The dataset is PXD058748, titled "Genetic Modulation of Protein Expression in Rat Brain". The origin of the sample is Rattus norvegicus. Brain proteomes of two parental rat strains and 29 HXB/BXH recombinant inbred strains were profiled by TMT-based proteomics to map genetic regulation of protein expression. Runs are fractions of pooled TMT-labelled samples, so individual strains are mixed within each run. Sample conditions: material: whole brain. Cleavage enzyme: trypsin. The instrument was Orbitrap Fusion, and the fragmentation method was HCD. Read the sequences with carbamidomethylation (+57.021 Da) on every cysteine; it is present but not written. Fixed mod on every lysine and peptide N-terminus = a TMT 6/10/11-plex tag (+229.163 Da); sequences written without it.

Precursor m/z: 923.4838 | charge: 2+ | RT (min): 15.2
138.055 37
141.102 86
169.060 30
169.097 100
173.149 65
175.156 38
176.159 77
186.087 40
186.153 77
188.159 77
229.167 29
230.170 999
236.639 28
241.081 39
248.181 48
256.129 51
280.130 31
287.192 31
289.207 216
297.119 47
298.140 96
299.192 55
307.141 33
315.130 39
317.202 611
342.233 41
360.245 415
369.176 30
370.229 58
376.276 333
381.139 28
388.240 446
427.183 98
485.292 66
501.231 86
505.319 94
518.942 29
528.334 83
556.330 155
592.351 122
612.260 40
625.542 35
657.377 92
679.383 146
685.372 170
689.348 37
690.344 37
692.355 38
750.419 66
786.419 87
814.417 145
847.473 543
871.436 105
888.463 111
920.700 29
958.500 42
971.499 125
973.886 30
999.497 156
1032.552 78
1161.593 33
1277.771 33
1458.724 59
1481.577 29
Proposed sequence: SAPAEEGQPASSEK (firm)
Molecular formula: C72[13C]8H130N18[15N]2O29
Precursor error: +0.5 ppm
Matched intensity: 83%
Cleavages seen: 13 of 13
Measured neutral mass: 1844.953 Da
Order not shown by the fragments: none
Identified fragments: 376.28 y1 | 505.32 y2 | 592.35 y3 | 679.38 y4 | 750.42 y5 | 847.47 y6 | 1032.55 y8 | 1161.59 y9 | 1458.72 y12 | 317.20 b1 | 388.24 b2 | 485.29 b3 | 556.33 b4 | 685.37 b5 | 814.42 b6 | 871.44 b7 | 999.50 b8 | 958.50 y7-NH3 | 370.23 b2-H2O | 289.21 a1 | 360.25 a2 | 528.33 a4 | 657.38 a5 | 786.42 a6 | 971.50 a8 | 141.10 AP-CO internal | 169.10 AP internal | 186.09 GQ internal | 256.13 PAS internal | 280.13 PAE-H2O internal | 297.12 EGQ-H2O internal | 298.14 PAE internal | 315.13 EGQ internal | 369.18 APAE internal | 427.18 PAEE internal | 612.26 PAEEGQ internal | 230.17 tag ion